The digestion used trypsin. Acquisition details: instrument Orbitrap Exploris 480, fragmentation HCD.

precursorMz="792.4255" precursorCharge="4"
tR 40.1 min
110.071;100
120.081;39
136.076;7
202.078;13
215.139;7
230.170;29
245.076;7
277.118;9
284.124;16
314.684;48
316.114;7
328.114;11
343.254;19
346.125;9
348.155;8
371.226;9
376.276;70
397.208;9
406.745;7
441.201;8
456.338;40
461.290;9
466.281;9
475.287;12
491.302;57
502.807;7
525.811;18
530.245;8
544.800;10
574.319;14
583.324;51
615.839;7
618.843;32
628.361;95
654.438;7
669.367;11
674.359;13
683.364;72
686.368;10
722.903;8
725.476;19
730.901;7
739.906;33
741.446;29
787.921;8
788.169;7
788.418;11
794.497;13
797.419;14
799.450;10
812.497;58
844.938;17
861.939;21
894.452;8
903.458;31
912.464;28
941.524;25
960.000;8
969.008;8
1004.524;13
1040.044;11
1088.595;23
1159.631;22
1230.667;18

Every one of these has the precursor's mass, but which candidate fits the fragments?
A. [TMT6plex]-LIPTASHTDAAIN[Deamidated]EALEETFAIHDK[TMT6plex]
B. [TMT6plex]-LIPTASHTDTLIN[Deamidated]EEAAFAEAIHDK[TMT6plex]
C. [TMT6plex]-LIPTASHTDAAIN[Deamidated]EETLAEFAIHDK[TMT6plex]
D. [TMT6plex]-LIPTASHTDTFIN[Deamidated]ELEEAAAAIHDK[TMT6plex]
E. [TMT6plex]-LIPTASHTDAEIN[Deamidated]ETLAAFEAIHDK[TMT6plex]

Choice E ([TMT6plex]-LIPTASHTDAEIN[Deamidated]ETLAAFEAIHDK[TMT6plex]).

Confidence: 0.98
Assignments:
imm(H) 110.07
imm(F) 120.08
TL internal 215.14
intact tag 230.17
N[Deamidated]E internal 245.08
FE internal 277.12
y3^2 314.68
DAE internal 316.11
N[Deamidated]ET-H2O internal 328.11
b1 343.25
N[Deamidated]ET internal 346.13
AFE internal 348.16
y4^2 371.23
y1 376.28
y5^2 406.75
b2 456.34
b7-H2O^2 466.28
b7^2 475.29
y2 491.30
b8^2 525.81
y7^2 544.80
b9-H2O^2 574.32
b9^2 583.32
y9^2 615.84
b10^2 618.84
y3 628.36
b4 654.44
b11-H2O^2 674.36
b11^2 683.36
y11^2 722.90
b5 725.48
b12-H2O^2 730.90
b12^2 739.91
y4 741.45
precursor-H2O^4 787.92
precursor-NH3^4 788.17
b13-H2O^2 788.42
b6-H2O 794.50
b13^2 797.42
y13^2 844.94
b14^2 861.94
b15-H2O^2 903.46
b15^2 912.46
y6 941.52
b16-H2O^2 960.00
b16^2 969.01
b17^2 1004.52
b18^2 1040.04
y7 1088.60
y8 1159.63
y9 1230.67